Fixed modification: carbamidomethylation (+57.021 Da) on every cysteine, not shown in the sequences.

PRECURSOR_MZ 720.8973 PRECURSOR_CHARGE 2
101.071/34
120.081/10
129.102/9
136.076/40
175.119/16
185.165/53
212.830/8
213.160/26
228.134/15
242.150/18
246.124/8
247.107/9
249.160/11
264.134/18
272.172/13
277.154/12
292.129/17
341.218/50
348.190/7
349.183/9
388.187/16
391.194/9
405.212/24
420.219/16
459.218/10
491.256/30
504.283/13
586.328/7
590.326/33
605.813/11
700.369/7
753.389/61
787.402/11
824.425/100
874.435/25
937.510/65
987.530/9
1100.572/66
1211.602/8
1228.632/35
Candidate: VIQYLAYVAASSR
Reliability: 99%
Next best: none
Formula: C66H105N17O19
Precursor error: +1.9 ppm
Share of listed intensity explained: 82%
Cleavages seen: 10 of 12
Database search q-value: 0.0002
Organism: Dreissena polymorpha
Residues the ladder does not order: V1-I2
Ion assignments:
101.071/34 [Q immonium]
120.081/10 [?]
129.102/9 [?]
136.076/40 [Y immonium]
175.119/16 [y1+]
185.165/53 [a2+]
212.830/8 [?]
213.160/26 [b2+]
228.134/15 [?]
242.150/18 [IQ internal]
246.124/8 [?]
247.107/9 [?]
249.160/11 [YL-CO internal]
264.134/18 [QY-CO internal]
272.172/13 [?]
277.154/12 [YL internal]
292.129/17 [QY internal]
341.218/50 [b3+]
348.190/7 [YLA internal]
349.183/9 [y3+]
388.187/16 [?]
391.194/9 [?]
405.212/24 [IQY internal]
420.219/16 [y4+]
459.218/10 [?]
491.256/30 [y5+]
504.283/13 [b4+]
586.328/7 [?]
590.326/33 [y6+]
605.813/11 [y11-H2O++]
700.369/7 [?]
753.389/61 [y7+]
787.402/11 [?]
824.425/100 [y8+]
874.435/25 [?]
937.510/65 [y9+]
987.530/9 [?]
1100.572/66 [y10+]
1211.602/8 [y11-NH3+]
1228.632/35 [y11+]
Apparently also in the isolation window: VQYICMSGYAISSNSLNPR, 3+, precursor 720.68. Ions: b2+ 228.134, y2+ 272.172, y5+ 586.328, y6+ 700.369, y7+ 787.402, y8+ 874.435

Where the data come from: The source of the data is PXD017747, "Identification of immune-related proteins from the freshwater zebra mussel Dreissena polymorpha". Biological source: Dreissena polymorpha. Digest: trypsin. The instrument in this experiment was Q Exactive HF.